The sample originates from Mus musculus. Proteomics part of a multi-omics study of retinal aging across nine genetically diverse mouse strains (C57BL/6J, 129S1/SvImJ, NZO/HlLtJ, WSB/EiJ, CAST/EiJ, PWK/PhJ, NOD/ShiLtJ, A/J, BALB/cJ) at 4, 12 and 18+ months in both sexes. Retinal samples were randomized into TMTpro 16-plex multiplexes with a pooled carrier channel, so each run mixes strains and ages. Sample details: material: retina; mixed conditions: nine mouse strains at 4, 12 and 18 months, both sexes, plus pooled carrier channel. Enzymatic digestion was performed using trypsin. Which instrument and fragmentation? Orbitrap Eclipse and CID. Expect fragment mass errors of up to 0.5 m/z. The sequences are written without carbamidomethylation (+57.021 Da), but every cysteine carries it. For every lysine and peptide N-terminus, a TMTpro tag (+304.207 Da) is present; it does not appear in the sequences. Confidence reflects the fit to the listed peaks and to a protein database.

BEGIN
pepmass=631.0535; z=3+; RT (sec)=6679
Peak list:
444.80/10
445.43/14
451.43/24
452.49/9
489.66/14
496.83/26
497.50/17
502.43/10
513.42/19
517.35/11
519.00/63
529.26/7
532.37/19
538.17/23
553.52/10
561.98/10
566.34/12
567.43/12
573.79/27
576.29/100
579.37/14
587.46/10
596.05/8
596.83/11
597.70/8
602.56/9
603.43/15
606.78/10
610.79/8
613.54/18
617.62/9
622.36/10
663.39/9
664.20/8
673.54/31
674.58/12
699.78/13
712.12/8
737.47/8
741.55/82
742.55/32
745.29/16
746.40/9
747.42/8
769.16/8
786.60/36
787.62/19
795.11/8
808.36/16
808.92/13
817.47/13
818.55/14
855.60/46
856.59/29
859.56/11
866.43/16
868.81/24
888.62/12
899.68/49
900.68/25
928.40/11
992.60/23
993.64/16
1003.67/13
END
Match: LLAALLHNPQLVER - 99%
Modifications: only the fixed ones | Precursor error: +0.6 ppm | Intensity explained: 54% | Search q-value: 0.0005 | Neutral mass: 1890.139 Da | Order not shown by the fragments: L2-A3, P9-L11, V12-R14
Marked peaks:
y8++	496.83
b2-H2O	513.42
b7++	519.00
y9++	553.52
b8++	576.29
b3	602.56
b4	673.54
b4 13C	674.58
y13++	737.47
y6	741.55
y6 13C	742.55
b11++	745.29
b5	786.60
b5 13C	787.62
y7	855.60
y7 13C	856.59
b6	899.68
b6 13C	900.68
y8	992.60
y8 13C	993.64